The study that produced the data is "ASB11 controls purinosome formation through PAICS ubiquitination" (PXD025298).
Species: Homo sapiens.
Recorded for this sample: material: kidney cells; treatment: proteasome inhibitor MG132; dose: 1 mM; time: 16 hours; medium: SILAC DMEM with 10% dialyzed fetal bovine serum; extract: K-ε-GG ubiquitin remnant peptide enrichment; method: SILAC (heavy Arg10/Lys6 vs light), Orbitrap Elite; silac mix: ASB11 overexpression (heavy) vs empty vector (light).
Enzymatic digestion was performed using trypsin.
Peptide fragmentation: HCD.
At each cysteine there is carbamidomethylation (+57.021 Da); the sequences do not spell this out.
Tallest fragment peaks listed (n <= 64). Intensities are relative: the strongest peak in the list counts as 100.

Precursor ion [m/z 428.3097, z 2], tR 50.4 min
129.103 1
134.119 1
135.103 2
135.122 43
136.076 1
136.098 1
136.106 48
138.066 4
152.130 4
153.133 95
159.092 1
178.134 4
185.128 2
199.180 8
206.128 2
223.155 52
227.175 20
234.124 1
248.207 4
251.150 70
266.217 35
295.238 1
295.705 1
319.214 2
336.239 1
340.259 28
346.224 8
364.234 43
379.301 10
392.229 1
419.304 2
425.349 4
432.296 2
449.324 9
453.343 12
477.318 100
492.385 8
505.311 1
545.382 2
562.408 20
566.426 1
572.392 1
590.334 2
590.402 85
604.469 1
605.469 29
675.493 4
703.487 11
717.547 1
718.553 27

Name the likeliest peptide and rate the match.
HLILLIK[Label:13C(6)] (0.99)

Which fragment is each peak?
153.133 → y1
266.217 → y2
379.301 → y3
492.385 → y4
605.469 → y5
718.553 → y6
251.150 → b2
364.234 → b3
477.318 → b4
590.402 → b5
295.705 → b5^2
703.487 → b6
135.122 → y1-18
136.106 → y1-17
248.207 → y2-18
346.224 → b3-18
572.392 → b5-18
223.155 → a2
336.239 → a3
449.324 → a4
562.408 → a5
675.493 → a6
419.304 → parent-18^2
199.180 → int LI-28
227.175 → int LI
340.259 → int LIL
453.343 → int LILL

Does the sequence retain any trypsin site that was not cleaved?
Missed sites: 0.

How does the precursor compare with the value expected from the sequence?
theoretical_mz=428.3097; error=0.0 ppm.